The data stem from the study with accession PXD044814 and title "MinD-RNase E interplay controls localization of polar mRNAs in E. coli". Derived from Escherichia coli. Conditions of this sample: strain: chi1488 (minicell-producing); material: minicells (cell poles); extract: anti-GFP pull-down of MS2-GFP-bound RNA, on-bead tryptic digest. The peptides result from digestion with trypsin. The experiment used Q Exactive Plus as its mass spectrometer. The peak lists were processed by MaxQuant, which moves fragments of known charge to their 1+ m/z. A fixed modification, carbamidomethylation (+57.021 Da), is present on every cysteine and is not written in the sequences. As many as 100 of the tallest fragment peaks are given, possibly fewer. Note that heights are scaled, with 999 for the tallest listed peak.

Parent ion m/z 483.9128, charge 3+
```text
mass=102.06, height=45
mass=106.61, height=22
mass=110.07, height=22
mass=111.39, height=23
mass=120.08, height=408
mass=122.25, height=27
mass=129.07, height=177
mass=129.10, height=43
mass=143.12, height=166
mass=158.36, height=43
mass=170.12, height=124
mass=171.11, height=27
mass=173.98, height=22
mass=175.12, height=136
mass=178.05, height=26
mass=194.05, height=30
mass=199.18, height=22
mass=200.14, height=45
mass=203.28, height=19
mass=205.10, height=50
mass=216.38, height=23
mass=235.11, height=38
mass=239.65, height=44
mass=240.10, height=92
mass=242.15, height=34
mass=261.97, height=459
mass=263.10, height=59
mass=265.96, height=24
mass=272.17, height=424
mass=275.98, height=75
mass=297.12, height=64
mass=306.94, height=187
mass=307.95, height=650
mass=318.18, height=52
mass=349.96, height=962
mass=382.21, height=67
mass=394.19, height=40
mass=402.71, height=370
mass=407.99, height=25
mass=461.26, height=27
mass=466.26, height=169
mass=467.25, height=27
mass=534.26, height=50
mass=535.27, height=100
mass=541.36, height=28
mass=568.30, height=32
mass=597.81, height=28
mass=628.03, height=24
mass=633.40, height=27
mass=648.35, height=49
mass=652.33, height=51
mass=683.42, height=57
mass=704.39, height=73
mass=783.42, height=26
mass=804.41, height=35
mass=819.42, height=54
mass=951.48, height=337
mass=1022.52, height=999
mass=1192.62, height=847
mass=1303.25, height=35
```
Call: EQGIAFPNDFRR
ID confidence: high, 99%
Modified residues: none
Formula: C64H96N20O19
Theoretical neutral mass: 1448.7161 Da
Intensity explained: 47%
Measured neutral mass: 1448.717 Da
Matched peaks:
- 175.12: y1
- 239.65: y3^2
- 804.41: y6
- 402.71: y6^2
- 951.48: y7
- 1022.52: y8
- 568.30: y9^2
- 1192.62: y10
- 461.26: y3-NH3
- 394.19: y6-NH3^2
- 652.33: y11-NH3^2
- 240.10: b2-H2O
- 297.12: b3-H2O
- 102.06: a1
- 143.12: int GI-CO
- 171.11: int GI
- 235.11: int DF-CO
- 242.15: int GIA
- 263.10: int DF
- 120.08: immonium F